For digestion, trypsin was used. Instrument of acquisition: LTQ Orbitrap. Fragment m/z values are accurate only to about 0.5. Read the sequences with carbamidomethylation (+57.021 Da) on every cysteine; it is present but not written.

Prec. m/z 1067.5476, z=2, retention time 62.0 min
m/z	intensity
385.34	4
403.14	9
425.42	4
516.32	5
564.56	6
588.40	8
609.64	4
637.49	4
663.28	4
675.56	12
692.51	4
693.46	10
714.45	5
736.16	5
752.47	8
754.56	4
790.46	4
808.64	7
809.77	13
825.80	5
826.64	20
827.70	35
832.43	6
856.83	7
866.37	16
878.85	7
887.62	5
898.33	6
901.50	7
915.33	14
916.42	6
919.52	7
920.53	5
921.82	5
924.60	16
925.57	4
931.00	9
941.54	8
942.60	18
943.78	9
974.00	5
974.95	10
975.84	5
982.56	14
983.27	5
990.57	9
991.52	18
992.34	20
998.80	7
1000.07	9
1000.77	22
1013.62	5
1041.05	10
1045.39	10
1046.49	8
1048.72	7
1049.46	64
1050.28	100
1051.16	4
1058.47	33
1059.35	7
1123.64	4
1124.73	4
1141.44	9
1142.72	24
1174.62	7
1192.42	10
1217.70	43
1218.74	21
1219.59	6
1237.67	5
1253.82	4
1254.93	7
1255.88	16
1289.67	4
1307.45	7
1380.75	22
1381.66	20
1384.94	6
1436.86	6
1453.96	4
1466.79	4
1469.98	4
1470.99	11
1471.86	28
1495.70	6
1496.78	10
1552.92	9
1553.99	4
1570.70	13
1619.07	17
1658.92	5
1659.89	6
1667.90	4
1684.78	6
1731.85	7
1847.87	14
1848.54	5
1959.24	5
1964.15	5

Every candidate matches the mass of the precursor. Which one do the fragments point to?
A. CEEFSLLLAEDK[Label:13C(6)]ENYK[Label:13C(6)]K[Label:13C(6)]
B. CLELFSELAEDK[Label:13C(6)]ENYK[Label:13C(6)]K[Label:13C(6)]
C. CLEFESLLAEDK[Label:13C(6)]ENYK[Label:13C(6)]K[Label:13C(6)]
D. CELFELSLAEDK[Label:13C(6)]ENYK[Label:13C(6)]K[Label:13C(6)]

Option B, CLELFSELAEDK[Label:13C(6)]ENYK[Label:13C(6)]K[Label:13C(6)]. b and y ion matches: 14 for A, 26 for B, 18 for C and 17 for D.

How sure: very high, 99%
Identified fragments: 564.56: y4+, 693.46: y5+, 827.70: y6+, 942.60: y7+, 1142.72: y9+, 1255.88: y10+, 1384.94: y11+, 1471.86: y12+, 1619.07: y13+, 931.00: y15++, 403.14: b3+, 516.32: b4+, 663.28: b5+, 1192.42: b10+, 1570.70: b13+, 1684.78: b14+, 1847.87: b15+, 991.52: b16++, 675.56: y5-H2O+, 1124.73: y9-H2O+, 1237.67: y10-H2O+, 1453.96: y12-H2O+, 385.34: b3-H2O+, 1045.39: b9-H2O+, 1174.62: b10-H2O+, 1289.67: b11-H2O+, 1552.92: b13-H2O+, 1667.90: b14-NH3+, 1964.15: b16-H2O+, 924.60: y7-H2O+ or b15++, 1058.47: prec-H2O++, 943.78: y7+ isotope, 1046.49: b9-H2O+ isotope, 1553.99: b13-H2O+ isotope